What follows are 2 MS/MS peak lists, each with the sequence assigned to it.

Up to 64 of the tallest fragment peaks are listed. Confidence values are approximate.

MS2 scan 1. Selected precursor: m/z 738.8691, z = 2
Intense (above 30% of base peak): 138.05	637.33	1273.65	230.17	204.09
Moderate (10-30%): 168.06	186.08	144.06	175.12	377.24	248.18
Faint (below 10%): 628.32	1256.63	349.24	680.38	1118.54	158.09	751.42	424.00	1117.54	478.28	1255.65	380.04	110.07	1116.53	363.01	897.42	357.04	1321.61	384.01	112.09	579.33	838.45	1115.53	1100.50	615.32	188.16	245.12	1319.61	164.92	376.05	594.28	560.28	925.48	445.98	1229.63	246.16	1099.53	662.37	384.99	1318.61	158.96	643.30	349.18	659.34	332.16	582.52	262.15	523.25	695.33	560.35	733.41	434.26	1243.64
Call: (+229.16)-FTTTASSSSR with O-linked sugar of composition HexNAc1 (+203.079 Da) (unlocalised)
P(correct): 90%
Other candidates: none in contention
Peak labels:
138.05,oxonium HexNAc fragment
637.33,Y0++
1273.65,Y0
230.17,intact tag
204.09,oxonium HexNAc
168.06,oxonium HexNAc-2H2O
186.08,oxonium HexNAc-H2O
144.06,oxonium HexNAc fragment
175.12,y1
377.24,b1
349.24,a1
680.38,b4
158.09,y1-NH3
751.42,b5
478.28,b2
897.42,y9
112.09,immonium R-NH3
579.33,b3
838.45,b6
245.12,y2-NH3
594.28,y6
925.48,b7
1099.53,b9
662.37,b4-H2O
349.18,y3
332.16,y3-NH3
262.15,y2
523.25,y5
695.33,y7
733.41,b5-H2O

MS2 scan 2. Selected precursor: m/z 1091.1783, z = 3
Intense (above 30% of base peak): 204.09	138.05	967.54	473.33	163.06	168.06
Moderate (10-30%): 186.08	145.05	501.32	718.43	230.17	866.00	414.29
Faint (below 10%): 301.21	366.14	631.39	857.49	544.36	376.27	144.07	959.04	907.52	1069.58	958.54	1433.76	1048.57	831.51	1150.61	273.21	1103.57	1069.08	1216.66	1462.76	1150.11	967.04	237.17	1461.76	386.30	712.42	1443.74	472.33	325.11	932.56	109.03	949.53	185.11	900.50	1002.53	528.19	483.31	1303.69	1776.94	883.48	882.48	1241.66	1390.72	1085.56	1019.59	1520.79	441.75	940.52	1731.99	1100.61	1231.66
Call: (+229.16)-ALSPN(+1540.53)STISSAPK(+229.16)
P(correct): 90%
Other candidates: none in contention
Cleavages seen: 11 of 12
Peak labels:
204.09,oxonium HexNAc
138.05,oxonium HexNAc fragment
967.54,Y1++
473.33,y2
168.06,oxonium HexNAc-2H2O
186.08,oxonium HexNAc-H2O
501.32,b3
718.43,y5
230.17,intact tag
866.00,Y0++
414.29,b2
301.21,b1
366.14,oxonium HexHexNAc
631.39,y4
544.36,y3
376.27,y1
144.07,oxonium HexNAc fragment
1069.58,Y2++ 13C
831.51,y6
1150.61,Y3++ 13C
273.21,a1
1069.08,Y2++
1150.11,Y3++
237.17,y2++
386.30,a2
712.42,b5
932.56,y7
900.50,b7
528.19,oxonium Hex2HexNAc
483.31,b3-H2O
883.48,b7-NH3
882.48,b7-H2O
1241.66,b11-NH3
1019.59,y8
1100.61,b9

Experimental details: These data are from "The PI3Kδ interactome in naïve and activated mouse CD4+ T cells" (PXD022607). The analysed material came from Mus musculus. Sample conditions: material: CD4+ T cell blasts; extract: streptavidin affinity purification; mixed: p110δ-AviTag vs control pull-down, unstimulated vs TCR-stimulated. Peptides were generated by digestion with trypsin. Note that the data were acquired on Q Exactive Plus with HCD fragmentation.